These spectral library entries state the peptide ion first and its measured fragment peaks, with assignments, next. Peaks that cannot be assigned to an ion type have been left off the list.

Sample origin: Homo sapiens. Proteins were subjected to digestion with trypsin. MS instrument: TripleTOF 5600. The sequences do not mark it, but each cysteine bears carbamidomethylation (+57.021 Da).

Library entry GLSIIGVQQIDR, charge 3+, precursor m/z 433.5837
moz 86.094 | int 31 | annotation imm L/I;
moz 257.123 | int 18 | annotation int. QQ;
moz 290.145 | int 21 | annotation y2;
moz 314.207 | int 17 | annotation int. LSI;
moz 330.179 | int 17 | annotation y5++;
moz 353.225 | int 24 | annotation b4-H2O;
moz 371.223 | int 31 | annotation b4;
moz 403.227 | int 52 | annotation y3;
moz 464.757 | int 48 | annotation y8++;
moz 514.270 | int 14 | annotation y4-NH3;
moz 523.325 | int 15 | annotation b6-H2O;
moz 531.294 | int 74 | annotation y4;
moz 622.382 | int 14 | annotation b7-H2O;
moz 642.328 | int 31 | annotation y5-NH3;
moz 659.341 | int 100 | annotation y5;
moz 798.424 | int 10 | annotation y7-NH3;
moz 815.434 | int 73 | annotation y7;
moz 928.539 | int 41 | annotation y8
Estimated probability: 99%

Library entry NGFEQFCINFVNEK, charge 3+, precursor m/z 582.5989
moz 86.097 | int 57 | annotation imm L/I;
moz 120.078 | int 100 | annotation imm F;
moz 319.142 | int 33 | annotation b3;
moz 373.182 | int 33 | annotation y3-NH3;
moz 390.193 | int 74 | annotation y3;
moz 489.271 | int 27 | annotation y4;
moz 576.252 | int 74 | annotation b5;
moz 636.345 | int 74 | annotation y5;
moz 750.371 | int 75 | annotation y6;
moz 846.447 | int 35 | annotation y7-NH3;
moz 883.332 | int 41 | annotation b7;
moz 1023.513 | int 49 | annotation y8
Estimated probability: 99%